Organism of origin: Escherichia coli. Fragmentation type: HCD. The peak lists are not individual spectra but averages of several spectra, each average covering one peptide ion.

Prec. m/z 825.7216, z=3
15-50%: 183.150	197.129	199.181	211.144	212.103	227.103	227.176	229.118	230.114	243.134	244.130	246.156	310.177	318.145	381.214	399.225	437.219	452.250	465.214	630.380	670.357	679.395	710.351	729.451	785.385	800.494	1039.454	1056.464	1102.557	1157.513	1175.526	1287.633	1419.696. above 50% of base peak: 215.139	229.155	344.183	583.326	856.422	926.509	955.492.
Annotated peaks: {"y8": 856.422, "y9": 955.492, "internal PGY": 318.145, "y10": 1102.557, "y7": 785.385, "y13": 1419.696, "y6": 670.357, "y13(2+)": 710.351, "internal PGYF": 465.214, "y2": 310.177, "b10": 1056.464, "y3": 381.214, "y4": 452.250}
First choice: SATNGADYYLPGYFVADAFAAYK
Est. probability: 90%
Elemental formula: C117H159N25O35 | Calculated monoisotopic mass: 2474.1430 Da | Share of listed intensity explained: 35% | Order not shown by the fragments: S1-L10, P11-Y13, A18-F19, Y22-K23